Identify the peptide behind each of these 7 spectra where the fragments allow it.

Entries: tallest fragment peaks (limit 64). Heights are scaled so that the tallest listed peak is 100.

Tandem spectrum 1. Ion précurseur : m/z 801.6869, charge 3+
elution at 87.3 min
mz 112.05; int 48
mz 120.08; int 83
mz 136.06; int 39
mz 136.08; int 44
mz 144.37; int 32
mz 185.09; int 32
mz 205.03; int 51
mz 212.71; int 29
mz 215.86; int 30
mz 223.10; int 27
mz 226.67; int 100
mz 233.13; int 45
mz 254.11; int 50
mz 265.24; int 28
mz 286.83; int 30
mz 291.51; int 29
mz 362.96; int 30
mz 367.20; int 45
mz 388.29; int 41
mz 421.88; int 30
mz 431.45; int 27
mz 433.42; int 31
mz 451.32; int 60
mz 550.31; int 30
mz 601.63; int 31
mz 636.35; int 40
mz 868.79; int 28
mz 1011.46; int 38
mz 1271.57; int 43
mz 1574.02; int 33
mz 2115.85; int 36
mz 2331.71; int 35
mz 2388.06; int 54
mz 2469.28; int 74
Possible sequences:
* [+42.0106]-AASLWM[+15.9949]GDLEPYMDENFISR (toss-up)
Assignments:
- imm(F), 120.08
- b3-H2O, 254.11
- b4-H2O, 367.20
- imm(Y), 136.08
- y10, 1271.57
- y5, 636.35
- y8, 1011.46
- b2, 185.09

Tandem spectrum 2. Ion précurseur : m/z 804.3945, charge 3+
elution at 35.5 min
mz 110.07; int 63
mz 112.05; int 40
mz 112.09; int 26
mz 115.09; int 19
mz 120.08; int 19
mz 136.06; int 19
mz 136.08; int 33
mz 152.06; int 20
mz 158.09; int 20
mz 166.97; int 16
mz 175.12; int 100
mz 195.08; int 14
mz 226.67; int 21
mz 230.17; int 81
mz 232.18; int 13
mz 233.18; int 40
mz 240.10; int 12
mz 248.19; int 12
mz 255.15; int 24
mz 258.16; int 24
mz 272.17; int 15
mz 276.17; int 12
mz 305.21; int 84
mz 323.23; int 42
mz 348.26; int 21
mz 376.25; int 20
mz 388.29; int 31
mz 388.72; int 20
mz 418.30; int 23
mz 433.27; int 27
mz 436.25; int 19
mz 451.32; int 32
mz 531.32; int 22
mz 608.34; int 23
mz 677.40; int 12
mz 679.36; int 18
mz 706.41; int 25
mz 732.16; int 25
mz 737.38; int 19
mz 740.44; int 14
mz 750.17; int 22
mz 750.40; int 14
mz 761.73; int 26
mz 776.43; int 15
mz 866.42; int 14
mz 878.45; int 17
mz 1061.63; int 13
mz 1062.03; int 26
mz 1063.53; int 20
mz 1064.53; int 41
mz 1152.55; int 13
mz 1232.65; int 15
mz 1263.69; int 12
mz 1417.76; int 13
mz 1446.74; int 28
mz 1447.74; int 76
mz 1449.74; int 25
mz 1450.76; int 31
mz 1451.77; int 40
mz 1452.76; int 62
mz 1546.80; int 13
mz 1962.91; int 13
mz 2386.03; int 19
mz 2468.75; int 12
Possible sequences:
* [+304.2071]-MTAEEM[+15.9949]ASDELK[+304.2071]EM[+15.9949]R (very likely)
Chemical formula: C86[13C]14H169N21[15N]4O36S3
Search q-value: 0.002
Order taken from the database: T2-A3, M6-M14
Assignments:
- y1, 175.12
- tag ion, 305.21
- imm(R-NH3), 112.09
- y2-CH4SO, 258.16
- b3, 608.34
- y1-NH3, 158.09
- b4, 737.38
- b1, 436.25
- b5, 866.42
- y6-CH4SO, 1061.63
- y8-CH4SO, 1263.69

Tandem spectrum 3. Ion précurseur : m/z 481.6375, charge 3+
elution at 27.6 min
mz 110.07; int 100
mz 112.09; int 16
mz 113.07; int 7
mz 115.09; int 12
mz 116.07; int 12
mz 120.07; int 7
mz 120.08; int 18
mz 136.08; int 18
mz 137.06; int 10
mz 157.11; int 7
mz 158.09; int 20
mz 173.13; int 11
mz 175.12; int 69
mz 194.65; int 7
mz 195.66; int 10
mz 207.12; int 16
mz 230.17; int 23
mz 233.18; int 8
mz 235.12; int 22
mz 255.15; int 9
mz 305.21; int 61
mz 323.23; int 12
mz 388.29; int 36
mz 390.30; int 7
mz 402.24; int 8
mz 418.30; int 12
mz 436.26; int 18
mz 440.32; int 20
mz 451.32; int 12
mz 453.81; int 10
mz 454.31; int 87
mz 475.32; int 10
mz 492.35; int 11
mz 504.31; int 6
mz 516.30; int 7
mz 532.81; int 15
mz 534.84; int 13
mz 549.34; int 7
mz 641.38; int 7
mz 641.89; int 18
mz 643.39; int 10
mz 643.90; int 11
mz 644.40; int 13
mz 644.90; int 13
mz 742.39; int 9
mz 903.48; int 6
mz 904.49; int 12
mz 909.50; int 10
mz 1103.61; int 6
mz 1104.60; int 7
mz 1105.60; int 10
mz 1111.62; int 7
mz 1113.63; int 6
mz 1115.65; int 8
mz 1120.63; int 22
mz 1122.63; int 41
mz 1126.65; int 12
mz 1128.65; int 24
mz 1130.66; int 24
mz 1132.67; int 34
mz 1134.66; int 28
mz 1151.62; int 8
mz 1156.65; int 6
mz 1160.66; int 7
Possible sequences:
* [+304.2071]-MISK[+304.2071]VTR (very likely)
Chemical formula: C51[13C]14H117N13[15N]4O16S
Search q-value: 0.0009
Order taken from the database: S3-K4, V5-T6
Assignments:
- y1, 175.12
- tag ion, 305.21
- y1-NH3, 158.09
- b1, 436.26
- imm(R-NH3), 112.09
- b4++, 534.84
- y1-H2O, 157.11
- b2, 549.34

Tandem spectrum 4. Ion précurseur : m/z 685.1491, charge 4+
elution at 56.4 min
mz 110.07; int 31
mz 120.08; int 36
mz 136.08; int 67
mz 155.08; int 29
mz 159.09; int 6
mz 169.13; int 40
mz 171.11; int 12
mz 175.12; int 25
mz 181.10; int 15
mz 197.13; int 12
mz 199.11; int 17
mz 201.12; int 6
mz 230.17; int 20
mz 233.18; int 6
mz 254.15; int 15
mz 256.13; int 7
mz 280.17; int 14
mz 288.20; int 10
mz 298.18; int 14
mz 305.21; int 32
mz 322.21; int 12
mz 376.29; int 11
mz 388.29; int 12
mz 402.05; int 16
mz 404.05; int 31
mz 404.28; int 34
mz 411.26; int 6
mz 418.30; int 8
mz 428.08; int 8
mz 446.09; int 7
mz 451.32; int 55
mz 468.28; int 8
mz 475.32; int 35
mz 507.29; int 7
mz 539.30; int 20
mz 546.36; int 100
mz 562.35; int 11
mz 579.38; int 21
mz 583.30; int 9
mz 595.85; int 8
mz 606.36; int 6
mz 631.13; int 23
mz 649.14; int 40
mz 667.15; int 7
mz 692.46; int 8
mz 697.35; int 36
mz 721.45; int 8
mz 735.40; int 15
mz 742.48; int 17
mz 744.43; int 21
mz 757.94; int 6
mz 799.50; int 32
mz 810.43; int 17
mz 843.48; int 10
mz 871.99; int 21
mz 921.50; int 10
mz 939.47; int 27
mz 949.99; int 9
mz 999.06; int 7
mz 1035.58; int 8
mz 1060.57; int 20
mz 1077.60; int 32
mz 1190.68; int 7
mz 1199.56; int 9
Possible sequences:
* [+304.2071]-VAAPVGPVGPTPTVLPMGAPVPRPR (near certain)
Chemical formula: C119[13C]7H210N32[15N]2O31S
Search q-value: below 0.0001
Order taken from the database: P4-V5, P7-V8, P10-T11, P12-V14, P16-A19, P20-P24
Assignments:
- b3, 546.36
- b2, 475.32
- b1, 404.28
- b6, 799.50
- y10, 1077.60
- tag ion, 305.21
- y1, 175.12
- y14++, 744.43
- y17++, 871.99
- y10++, 539.30
- y10-NH3, 1060.57
- b5, 742.48
- PVG internal, 254.15
- PTV internal, 298.18
- PTV-H2O internal, 280.17
- a1, 376.29
- y16++, 843.48
- y6, 721.45
- y11++, 595.85
- GPT internal, 256.13
- PVGPVG internal, 507.29
- y11, 1190.68
- PTVL internal, 411.26

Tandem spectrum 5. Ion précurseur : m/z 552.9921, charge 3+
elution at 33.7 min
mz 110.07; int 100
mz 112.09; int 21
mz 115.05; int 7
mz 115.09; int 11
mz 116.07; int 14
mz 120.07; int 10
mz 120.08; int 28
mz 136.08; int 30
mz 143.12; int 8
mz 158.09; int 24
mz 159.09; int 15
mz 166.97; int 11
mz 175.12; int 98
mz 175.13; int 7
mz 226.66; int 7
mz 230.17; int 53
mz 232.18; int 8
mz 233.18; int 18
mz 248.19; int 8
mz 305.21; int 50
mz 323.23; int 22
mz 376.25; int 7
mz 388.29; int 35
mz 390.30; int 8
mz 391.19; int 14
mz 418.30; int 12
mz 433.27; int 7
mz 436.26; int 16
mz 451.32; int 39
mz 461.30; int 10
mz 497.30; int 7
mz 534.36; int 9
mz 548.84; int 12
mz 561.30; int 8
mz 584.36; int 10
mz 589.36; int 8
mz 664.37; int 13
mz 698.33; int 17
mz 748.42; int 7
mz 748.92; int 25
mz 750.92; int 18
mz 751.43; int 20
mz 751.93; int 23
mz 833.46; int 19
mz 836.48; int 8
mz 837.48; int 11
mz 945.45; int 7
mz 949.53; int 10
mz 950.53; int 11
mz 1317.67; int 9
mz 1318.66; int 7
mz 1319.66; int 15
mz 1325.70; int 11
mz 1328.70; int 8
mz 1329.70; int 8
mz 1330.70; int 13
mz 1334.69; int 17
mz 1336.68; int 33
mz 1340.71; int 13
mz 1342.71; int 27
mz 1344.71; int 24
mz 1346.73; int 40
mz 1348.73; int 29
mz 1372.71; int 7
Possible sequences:
* [+304.2071]-MLDK[+304.2071]AVSER (near certain)
Chemical formula: C59[13C]14H127N15[15N]4O21S
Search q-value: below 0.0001
Order taken from the database: L2-D3, S7-E8
Assignments:
- y1, 175.12
- tag ion, 305.21
- y1-NH3, 158.09
- imm(R-NH3), 112.09
- b1, 436.26
- y3, 391.19
- b3, 664.37
- b4++, 548.84
- b5++, 584.36
- y5, 561.30
- y6++, 497.30

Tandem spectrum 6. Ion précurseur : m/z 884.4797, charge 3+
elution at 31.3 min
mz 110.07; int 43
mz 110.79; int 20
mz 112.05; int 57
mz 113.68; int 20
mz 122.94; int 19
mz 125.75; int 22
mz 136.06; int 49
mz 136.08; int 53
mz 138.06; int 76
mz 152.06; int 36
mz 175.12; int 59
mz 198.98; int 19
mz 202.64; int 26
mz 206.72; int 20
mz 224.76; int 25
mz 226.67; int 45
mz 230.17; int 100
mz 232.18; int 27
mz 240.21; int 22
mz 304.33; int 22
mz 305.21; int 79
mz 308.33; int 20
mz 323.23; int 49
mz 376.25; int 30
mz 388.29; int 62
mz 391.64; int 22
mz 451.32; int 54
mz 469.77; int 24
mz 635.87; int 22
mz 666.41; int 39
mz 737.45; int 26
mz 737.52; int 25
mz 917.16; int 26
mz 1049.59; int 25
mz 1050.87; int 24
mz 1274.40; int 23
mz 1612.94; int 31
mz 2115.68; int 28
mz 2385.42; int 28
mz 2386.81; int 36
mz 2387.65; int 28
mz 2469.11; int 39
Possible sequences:
* [+304.2071]-K[+304.2071]SMSLDM[+15.9949]GQPSQANTK[+304.2071] (very likely)
Chemical formula: C93[13C]21H194N24[15N]6O36S2
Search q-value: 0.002
Order taken from the database: S2-D6, M7-Q9, P10-Q12, N14-T15
Assignments:
- tag ion, 305.21
- y1, 451.32
- y3, 666.41
- y4, 737.45
- y7, 1049.59
- b1, 737.52
- b6++, 635.87

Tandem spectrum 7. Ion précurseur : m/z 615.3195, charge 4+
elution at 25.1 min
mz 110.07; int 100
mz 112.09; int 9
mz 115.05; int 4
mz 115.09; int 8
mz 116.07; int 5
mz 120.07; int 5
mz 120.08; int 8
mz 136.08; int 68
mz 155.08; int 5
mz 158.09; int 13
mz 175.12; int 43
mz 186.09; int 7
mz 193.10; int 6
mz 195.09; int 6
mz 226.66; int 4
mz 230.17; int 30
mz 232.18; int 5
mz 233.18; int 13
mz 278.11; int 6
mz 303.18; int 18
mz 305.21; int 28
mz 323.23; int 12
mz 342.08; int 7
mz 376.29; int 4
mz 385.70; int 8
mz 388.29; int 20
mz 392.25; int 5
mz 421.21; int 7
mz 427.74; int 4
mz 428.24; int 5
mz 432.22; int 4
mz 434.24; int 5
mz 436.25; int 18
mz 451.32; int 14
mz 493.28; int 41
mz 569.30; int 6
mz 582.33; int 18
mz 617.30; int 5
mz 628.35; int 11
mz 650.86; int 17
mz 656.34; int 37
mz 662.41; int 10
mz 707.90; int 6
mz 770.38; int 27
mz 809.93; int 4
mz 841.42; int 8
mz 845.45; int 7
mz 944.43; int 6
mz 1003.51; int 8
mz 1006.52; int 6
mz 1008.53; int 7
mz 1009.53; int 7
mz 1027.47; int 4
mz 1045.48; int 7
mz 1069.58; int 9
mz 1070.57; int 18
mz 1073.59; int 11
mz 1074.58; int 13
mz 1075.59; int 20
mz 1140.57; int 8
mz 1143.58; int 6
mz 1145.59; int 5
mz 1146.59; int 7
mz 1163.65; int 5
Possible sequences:
* [+304.2071]-MGYNACTLHGGK[+304.2071]GQEQR (near certain)
Chemical formula: C91[13C]14H170N28[15N]4O31S2
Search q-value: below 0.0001
Order taken from the database: G10-K12, G13-Q14
Assignments:
- imm(H), 110.07
- imm(Y), 136.08
- y1, 175.12
- b2, 493.28
- b3, 656.34
- tag ion, 305.21
- b4, 770.38
- y8++, 582.33
- b1, 436.25
- y2, 303.18
- y9++, 650.86
- y1-NH3, 158.09
- a3, 628.35
- imm(R-NH3), 112.09
- b5, 841.42
- b7, 1045.48
- NA internal, 186.09
- HG internal, 195.09
- b6, 944.43
- YN internal, 278.11
- y8, 1163.65
- y9+++, 434.24
- y5, 617.30
- b7-H2O, 1027.47
- y3, 432.22

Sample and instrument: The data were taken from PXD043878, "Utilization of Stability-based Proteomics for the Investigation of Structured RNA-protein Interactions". The sample material stems from Homo sapiens. Conditions of this sample: strain: LNCaP; material: nuclear lysate. The enzyme used for digestion was trypsin. Fragmentation was carried out by HCD, with Orbitrap Exploris 480 as the instrument.